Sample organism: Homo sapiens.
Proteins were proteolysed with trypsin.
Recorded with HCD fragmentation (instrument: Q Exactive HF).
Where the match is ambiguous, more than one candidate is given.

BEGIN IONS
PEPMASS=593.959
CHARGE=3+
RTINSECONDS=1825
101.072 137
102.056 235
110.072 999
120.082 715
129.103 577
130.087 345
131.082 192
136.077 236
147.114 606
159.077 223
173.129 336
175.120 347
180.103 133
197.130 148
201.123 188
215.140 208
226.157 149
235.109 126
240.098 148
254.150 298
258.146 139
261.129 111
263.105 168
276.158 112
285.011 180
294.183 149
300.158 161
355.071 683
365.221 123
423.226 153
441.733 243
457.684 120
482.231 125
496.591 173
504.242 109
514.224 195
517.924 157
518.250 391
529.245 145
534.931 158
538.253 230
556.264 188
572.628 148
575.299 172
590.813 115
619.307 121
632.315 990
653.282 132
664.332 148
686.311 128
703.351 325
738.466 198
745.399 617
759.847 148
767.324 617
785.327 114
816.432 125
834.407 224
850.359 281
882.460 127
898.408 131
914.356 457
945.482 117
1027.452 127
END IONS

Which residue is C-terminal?
That is arginine (R).

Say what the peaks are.
175.120 y(1); 575.299 y(5); 632.315 y(6); 745.399 y(7); 882.460 y(8); 441.733 y(8)²⁺; 590.813 y(11)²⁺; 664.332 y(12)²⁺; 517.924 y(14)³⁺; 556.264 y(15)³⁺; 785.327 b(7); 898.408 b(8); 767.324 b(7)-H2O; 201.123 a(2); 572.628 precursor-CH4SO³⁺; 258.146 int. LGS; 101.072 Imm-Q; 110.072 Imm-H

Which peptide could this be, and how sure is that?
LN[Deamidated]SHM[Oxidation]NALHLGSQANR
Confidence: 95%